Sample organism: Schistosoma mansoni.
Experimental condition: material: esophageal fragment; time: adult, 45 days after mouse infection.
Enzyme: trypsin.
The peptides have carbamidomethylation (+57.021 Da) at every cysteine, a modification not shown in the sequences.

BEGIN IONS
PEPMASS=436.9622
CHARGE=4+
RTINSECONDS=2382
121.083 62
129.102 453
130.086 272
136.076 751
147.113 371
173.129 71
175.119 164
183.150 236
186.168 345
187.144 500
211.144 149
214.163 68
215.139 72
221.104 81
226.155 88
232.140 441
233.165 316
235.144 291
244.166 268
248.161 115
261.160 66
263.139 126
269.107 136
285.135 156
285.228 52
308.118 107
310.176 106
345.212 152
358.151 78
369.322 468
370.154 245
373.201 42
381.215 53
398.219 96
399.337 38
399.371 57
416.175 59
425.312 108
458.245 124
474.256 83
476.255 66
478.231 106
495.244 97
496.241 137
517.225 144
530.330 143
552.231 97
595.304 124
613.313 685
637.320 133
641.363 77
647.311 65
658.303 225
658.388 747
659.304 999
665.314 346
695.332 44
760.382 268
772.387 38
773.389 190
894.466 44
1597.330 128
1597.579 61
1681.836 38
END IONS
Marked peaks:
y1 +K: 147.113
y2 +Y: 310.176
y3 +A: 381.215
b6: 665.314
y1-H2O: 129.102
y1-NH3: 130.086
y4-NH3: 478.231
b6-H2O: 647.311
b7-H2O: 760.382
a6: 637.320
Y immonium: 136.076
Likeliest peptide: IGHGYHILDDENAYK (highly likely, 90%)
Modifications: none
Calculated monoisotopic mass: 1743.8216 Da
Error: -1.1 ppm
Bonds covered: 4 of 14
Protein match: Adenosine deaminase (A0A3Q0KEH2)
Protein positions: 224-238
Organism: Schistosoma mansoni
Observed mass: 1743.820 Da
Order not shown by the fragments: I1-H6, I7-N12